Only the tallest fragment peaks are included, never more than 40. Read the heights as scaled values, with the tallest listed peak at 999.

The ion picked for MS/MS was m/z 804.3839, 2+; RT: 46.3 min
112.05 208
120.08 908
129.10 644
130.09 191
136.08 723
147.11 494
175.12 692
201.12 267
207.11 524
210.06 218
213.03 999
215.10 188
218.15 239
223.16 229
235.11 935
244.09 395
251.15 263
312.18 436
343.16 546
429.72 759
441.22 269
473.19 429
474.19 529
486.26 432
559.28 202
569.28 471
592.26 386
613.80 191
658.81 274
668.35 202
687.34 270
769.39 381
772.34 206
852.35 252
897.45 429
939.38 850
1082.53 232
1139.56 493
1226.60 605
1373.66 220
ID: YAFSGGQQTVQEHR
Estimated confidence: 99%
Modified residues: none
Molecular formula: C69H102N22O23
Calculated monoisotopic mass: 1606.7488 Da
Matched intensity: 48%
Backbone bonds with an ion: 11 of 13
From protein: Tryptophan--tRNA ligase, cytoplasmic (wars-1, G5EDY2)
Observed mass: 1606.753 Da
Assignments: b2 (235.11); F immonium (120.08); Y immonium (136.08); y1 (175.12); y11 (1226.60); a2 (207.11); y10 (1139.56); y4 (569.28); y2 (312.18); y7 (897.45); y6 (769.39); y12^2 (687.34); y3 (441.22); int(TV) (201.12); y9 (1082.53); y12 (1373.66); y5 (668.35); y11^2 (613.80)

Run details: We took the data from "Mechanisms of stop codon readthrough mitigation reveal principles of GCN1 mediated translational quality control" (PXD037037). The study covers Caenorhabditis elegans and Homo sapiens. The digesting enzyme was trypsin. Instrument: Q Exactive HF; fragmentation: HCD.